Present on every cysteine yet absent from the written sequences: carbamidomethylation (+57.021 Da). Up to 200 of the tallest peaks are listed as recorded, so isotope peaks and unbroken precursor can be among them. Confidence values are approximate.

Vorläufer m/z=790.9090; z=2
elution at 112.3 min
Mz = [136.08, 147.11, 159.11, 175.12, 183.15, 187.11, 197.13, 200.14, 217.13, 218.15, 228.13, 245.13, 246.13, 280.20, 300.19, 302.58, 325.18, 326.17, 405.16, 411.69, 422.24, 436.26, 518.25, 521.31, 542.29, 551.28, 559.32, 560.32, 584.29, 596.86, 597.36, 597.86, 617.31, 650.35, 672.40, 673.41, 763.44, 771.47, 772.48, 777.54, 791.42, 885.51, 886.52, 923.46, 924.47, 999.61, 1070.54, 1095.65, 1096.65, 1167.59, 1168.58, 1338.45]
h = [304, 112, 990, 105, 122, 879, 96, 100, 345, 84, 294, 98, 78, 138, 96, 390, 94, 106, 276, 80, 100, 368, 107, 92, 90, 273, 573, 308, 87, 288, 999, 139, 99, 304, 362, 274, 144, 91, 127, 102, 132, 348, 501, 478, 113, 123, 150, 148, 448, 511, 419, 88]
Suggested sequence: SVLNPFCIVDFAAK 0.99
Mods: only the fixed ones
Monoisotopic mass: 1579.8069 Da
Precursor error: -2.2 ppm
Cleavages seen: 11 of 13
Observed mass: 1579.803 Da
Marked peaks: 159.11: a2 | 187.11: b2 | 1167.59: y10 | 923.46: y8 | 1168.58: y10 iso1 | 436.26: y4 | 650.35: y6 | 405.16: int(PFC) | 551.28: y5 | 1070.54: y9 | 763.44: y7 | 924.47: y8 iso1 | 147.11: y1 | 518.25: int(PFCI) | 200.14: y2-H2O | 617.31: int(PFCIV) | 300.19: b3 | 325.18: int(LNP) | 584.29: y10(2+) | 218.15: y2

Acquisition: Sampled organism(s): Cajanus cajan. Sample conditions: material: leaf. The proteins were cleaved with trypsin. Instrument for these spectra: Q Exactive HF.